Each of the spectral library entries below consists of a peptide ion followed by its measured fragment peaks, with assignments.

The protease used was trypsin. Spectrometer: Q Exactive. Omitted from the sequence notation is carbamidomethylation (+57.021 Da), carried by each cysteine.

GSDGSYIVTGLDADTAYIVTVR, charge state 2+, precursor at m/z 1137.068
127.55  11
136.08  46 (Y immonium)
175.12  24 (y1)
201.12  12 (int VT)
215.61  9
242.07  11 (b3-H2O)
260.09  10 (b3)
262.98  12
328.15  11
375.23  12 (y3)
386.13  10 (b5-H2O)
442.38  33
474.30  9 (y4)
549.20  15 (b6-H2O)
567.21  8 (b6)
587.40  10 (y5)
662.28  15 (b7-H2O)
754.36  14
922.53  23 (y8)
1108.60  35 (y10)
1164.43  15
1223.61  25 (y11)
1393.72  62 (y13)
1449.81  14
1494.77  100 (y14)
1593.81  99
1594.84  29
2287.18  3
2287.29  6
2287.39  6
2287.49  5
2287.60  3
Assignment confidence: near certain, 99%

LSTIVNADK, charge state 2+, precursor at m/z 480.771
101.07  20
102.06  14
110.07  50
120.08  41
129.10  100 (y1-H2O)
130.09  44 (y1-NH3)
136.08  45
147.11  64 (y1)
155.12  15
157.13  36
173.13  50 (a2)
175.12  53
185.13  17
185.16  20
186.09  17
187.14  51
199.07  18
201.12  33 (b2)
214.12  20
215.14  14
237.12  33
262.14  32 (y2)
266.15  18
284.16  40 (b3-H2O)
288.20  24
305.19  19
313.18  14
333.18  28 (y3)
401.29  38
442.76  22
447.22  62 (y4)
538.34  64
546.29  78 (y5)
559.31  11
659.36  21 (y6)
661.33  49
680.41  20
760.41  12 (y7)
775.41  11
847.44  37 (y8)
Assignment confidence: near certain, 99%

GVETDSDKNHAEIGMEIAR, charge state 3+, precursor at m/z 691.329
157.10  33 (b2)
175.12  14 (y1)
213.09  5
286.14  6 (b3)
359.24  12 (y3)
488.28  9 (y4)
619.32  11 (y5)
676.35  100 (y6)
770.34  6
772.31  6
789.43  69 (y7)
798.34  5
881.38  10
909.37  13
918.47  96 (y8)
927.38  8
946.42  7 (b9)
980.40  8
989.51  95 (y9)
998.42  15
1055.48  18 (a10)
1083.48  15 (b10)
1109.45  12
1126.57  76 (y10)
1154.51  6 (b11)
1223.59  8 (y11-NH3)
1240.61  50 (y11)
1283.55  9 (b12)
1368.71  29 (y12)
1483.73  12 (y13)
1553.75  13 (y14-NH3)
1570.77  47 (y14)
1668.77  17 (y15-NH3)
1685.80  35 (y15)
1751.82  5
1768.82  14 (y16-H2O)
1786.84  69 (y16)
1879.85  26 (b18-H2O)
1897.87  61 (b18)
1915.88  66 (y17)
Assignment confidence: near certain, 99%

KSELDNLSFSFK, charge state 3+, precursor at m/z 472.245
103.05  7
110.07  6
120.08  100 (F immonium)
129.10  70 (y1-H2O)
130.09  32 (y1-NH3)
136.08  7
147.11  57 (y1)
155.12  4
175.12  5
183.11  12
189.09  4 (int SE-CO)
200.14  5 (int NL-CO)
207.11  68 (int SF-CO)
216.13  5 (b2)
217.08  6 (int SE)
228.13  5 (int NL)
235.11  34 (int SF)
276.17  4 (y2-H2O)
294.18  47 (y2)
298.14  8
304.13  15 (int SFS-H2O)
322.14  14 (int SFS)
327.17  5 (b3-H2O)
345.18  17 (b3)
360.91  6
378.92  4
381.21  53 (y3)
440.25  5 (b4-H2O)
458.26  11 (b4)
510.27  4 (y4-H2O)
528.28  47 (y4)
555.27  7 (b5-H2O)
573.29  31 (b5)
615.31  62 (y5)
652.29  6
670.30  29 (b6-NH3)
687.33  28 (b6)
774.61  4
1208.12  6
1442.13  6
Assignment confidence: near certain, 99%